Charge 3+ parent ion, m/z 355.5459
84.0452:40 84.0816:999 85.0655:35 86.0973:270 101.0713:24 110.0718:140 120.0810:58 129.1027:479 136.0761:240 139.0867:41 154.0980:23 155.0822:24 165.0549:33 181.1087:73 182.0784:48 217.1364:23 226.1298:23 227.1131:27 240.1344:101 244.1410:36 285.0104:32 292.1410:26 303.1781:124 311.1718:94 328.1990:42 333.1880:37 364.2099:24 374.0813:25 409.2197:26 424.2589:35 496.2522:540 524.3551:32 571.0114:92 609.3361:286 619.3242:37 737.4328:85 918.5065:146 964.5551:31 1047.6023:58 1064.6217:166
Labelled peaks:
409.2197,y3 +RAY
496.2522,y4 +S
609.3361,y5 +L
737.4328,y6 +K
328.1990,b3 +KQA
240.1344,b2-NH3
120.0810,b2-H2O++
311.1718,b3-NH3
1064.6217,parent
226.1298,SR-H2O internal
244.1410,SR internal
84.0452,imm Q-NH3
84.0816,imm K-NH3
86.0973,imm L/I
101.0713,imm Q
136.0761,imm Y
Top candidate: KQAKLSRAY
Confidence: 99%
Modified residues: none
Chemical formula: C47H81N15O13
Calculated mass: 1063.6138 Da
Precursor mass error: +1.9 ppm
Explained intensity: 65%
Bonds covered: 4 of 8
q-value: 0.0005
Organism: Homo sapiens
Residues whose order the peaks leave open: K1-A3, R7-Y9

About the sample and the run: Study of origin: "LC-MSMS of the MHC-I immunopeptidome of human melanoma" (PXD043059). Taxon: Homo sapiens. Recorded for this sample: extract: MHC class I immunoprecipitated peptides. The peptides were not produced by a protease digestion step. The data come from orbitrap.